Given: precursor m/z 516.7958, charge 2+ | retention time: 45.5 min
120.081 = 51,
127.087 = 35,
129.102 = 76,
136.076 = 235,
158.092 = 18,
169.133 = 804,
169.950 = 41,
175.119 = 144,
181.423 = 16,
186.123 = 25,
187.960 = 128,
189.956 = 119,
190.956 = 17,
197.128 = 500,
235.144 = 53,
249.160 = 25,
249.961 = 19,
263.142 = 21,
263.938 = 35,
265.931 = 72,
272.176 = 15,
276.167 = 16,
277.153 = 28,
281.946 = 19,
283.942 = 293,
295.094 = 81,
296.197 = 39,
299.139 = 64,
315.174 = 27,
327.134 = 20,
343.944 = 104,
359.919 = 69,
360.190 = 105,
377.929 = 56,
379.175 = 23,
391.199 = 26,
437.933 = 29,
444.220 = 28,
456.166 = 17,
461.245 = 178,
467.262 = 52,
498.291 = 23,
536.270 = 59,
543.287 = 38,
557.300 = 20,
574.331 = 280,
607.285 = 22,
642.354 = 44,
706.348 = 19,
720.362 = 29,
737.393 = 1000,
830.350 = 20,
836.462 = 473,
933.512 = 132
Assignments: 175.119 y1 +R; 276.167 y2 +T; 461.245 y4 +NA; 574.331 y5 +L; 737.393 y6 +Y; 836.462 y7 +V; 933.512 y8 +P; 467.262 y8^2; 197.128 b2 +VP; 296.197 b3 +V; 158.092 y1-17; 444.220 y4-17; 557.300 y5-17; 720.362 y6-17; 169.133 a2; 235.144 VY-28 internal; 249.160 YL-28 internal; 263.142 VY internal; 277.153 YL internal; 360.190 PVY internal; 391.199 YLN internal; 136.076 imm. Y
Candidate peptides:
  VPVYLNATR, 99%
PTMs: none
Formula: C47H77N13O13
Calculated monoisotopic mass: 1031.5764 Da
Cleavages seen: 7 of 8
Protein's organism: Salpingoeca rosetta
Observed mass: 1031.577 Da
Residues the ladder does not order: N6-A7

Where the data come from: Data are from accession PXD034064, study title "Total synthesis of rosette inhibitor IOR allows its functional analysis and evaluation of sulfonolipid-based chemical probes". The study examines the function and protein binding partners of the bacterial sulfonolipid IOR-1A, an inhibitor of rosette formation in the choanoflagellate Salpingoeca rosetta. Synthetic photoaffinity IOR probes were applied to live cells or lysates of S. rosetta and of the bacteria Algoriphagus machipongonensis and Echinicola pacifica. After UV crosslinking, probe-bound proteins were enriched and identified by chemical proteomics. Cleaved with trypsin.